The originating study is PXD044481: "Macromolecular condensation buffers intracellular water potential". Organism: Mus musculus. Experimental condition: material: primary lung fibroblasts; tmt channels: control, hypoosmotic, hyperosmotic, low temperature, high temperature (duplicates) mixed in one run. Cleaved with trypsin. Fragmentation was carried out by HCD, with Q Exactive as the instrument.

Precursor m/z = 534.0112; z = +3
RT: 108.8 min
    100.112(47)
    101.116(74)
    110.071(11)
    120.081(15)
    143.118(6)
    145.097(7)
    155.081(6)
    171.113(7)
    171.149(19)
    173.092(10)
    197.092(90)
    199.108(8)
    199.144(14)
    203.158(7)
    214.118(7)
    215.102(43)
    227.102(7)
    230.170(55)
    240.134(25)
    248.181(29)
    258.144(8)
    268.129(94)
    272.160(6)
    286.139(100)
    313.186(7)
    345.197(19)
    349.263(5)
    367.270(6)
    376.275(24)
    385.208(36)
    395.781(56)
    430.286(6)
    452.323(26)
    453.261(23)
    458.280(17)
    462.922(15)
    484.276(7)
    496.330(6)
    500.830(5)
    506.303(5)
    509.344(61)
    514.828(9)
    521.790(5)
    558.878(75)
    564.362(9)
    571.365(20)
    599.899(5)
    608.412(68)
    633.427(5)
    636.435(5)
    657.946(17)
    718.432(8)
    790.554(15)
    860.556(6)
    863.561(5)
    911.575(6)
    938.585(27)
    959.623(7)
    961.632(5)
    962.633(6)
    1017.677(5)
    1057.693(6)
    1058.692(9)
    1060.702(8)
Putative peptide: (ac)-ATAVVVNIGK(tmt)K(tmt) (0.99)
Calculated monoisotopic mass: 1599.0125 Da
Precursor mass error: -0.5 ppm
Backbone bonds with an ion: 10 of 10
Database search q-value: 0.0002
Protein's organism: Mus musculus
Order not fixed by the main ion series: none
What each peak is:
    100.112(47) = none
    101.116(74) = none
    110.071(11) = none
    120.081(15) = none
    143.118(6) = int AV-CO
    145.097(7) = int TA-CO
    155.081(6) = int TA-H2O
    171.113(7) = int AV
    171.149(19) = int VV-CO
    173.092(10) = int TA
    197.092(90) = b2-H2O
    199.108(8) = none
    199.144(14) = int VV
    203.158(7) = none
    214.118(7) = int VN
    215.102(43) = b2
    227.102(7) = none
    230.170(55) = intact tag
    240.134(25) = none
    248.181(29) = none
    258.144(8) = a3
    268.129(94) = b3-H2O
    272.160(6) = int TAV
    286.139(100) = b3
    313.186(7) = int VVN
    345.197(19) = none
    349.263(5) = none
    367.270(6) = y2^2
    376.275(24) = y1
    385.208(36) = b4
    395.781(56) = y3^2
    430.286(6) = none
    452.323(26) = y4^2
    453.261(23) = none
    458.280(17) = none
    462.922(15) = none
    484.276(7) = b5
    496.330(6) = y10^3
    500.830(5) = y5-NH3^2
    506.303(5) = none
    509.344(61) = y5^2
    514.828(9) = none
    521.790(5) = none
    558.878(75) = y6^2
    564.362(9) = none
    571.365(20) = none
    599.899(5) = y7-NH3^2
    608.412(68) = y7^2
    633.427(5) = none
    636.435(5) = none
    657.946(17) = y8^2
    718.432(8) = none
    790.554(15) = y3
    860.556(6) = none
    863.561(5) = none
    911.575(6) = none
    938.585(27) = none
    959.623(7) = none
    961.632(5) = none
    962.633(6) = none
    1017.677(5) = y5
    1057.693(6) = none
    1058.692(9) = none
    1060.702(8) = none